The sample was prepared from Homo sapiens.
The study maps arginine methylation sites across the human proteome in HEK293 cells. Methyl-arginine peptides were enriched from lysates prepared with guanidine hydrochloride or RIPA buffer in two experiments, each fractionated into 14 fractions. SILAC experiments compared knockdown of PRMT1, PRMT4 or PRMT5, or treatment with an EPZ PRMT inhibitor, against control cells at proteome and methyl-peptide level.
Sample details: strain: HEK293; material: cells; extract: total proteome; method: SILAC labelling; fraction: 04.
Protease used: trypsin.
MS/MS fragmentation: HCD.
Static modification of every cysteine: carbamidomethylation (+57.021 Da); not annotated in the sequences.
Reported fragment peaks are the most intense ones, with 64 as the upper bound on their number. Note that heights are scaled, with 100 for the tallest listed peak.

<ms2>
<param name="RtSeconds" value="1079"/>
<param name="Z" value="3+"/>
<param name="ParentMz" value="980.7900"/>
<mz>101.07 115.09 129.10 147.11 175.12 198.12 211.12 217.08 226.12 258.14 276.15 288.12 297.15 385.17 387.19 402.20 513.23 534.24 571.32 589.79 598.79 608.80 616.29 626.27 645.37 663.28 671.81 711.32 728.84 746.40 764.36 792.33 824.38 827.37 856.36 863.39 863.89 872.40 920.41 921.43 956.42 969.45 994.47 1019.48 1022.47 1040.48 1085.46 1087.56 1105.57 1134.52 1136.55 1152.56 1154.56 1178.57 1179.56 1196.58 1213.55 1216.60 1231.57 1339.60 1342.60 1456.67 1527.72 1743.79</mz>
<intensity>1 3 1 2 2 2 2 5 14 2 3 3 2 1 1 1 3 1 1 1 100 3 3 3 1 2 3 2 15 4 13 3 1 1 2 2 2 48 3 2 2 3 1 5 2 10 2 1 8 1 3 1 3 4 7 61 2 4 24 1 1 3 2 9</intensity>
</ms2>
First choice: KQTSGM[Oxidation]EYKKTDAPQPDVKEEEEEK (confidence 0.90)
Modifications: oxidation on M6
Calculated mass: 2939.3706 Da
Protein: Calnexin (CANX, P27824)
Position in protein: 507-531
Species: Homo sapiens
Neutral mass: 2939.348 Da
Stretches of unproven order: K1-Q2, T3-K10, T11-D12, P14-Q15
Assignments:
  101.07 imm. Q
  129.10 y1-H2O
  147.11 y1
  258.14 y2-H2O
  276.15 y2
  288.12 int TDA
  297.15 int APQ
  385.17 int TDAP
  387.19 y3-H2O
  534.24 y4
  616.29 y10 2+
  663.28 y5
  671.81 y11-NH3 2+
  728.84 y12 2+
  764.36 y13 2+
  792.33 y6
  863.39 y15-H2O 2+
  863.89 y15-NH3 2+
  872.40 y15 2+
  920.41 y7
  1019.48 y8
  1134.52 y9
  1213.55 y10-H2O
  1231.57 y10
  1342.60 y23 2+
  1456.67 y12
  1527.72 y13
  1743.79 y15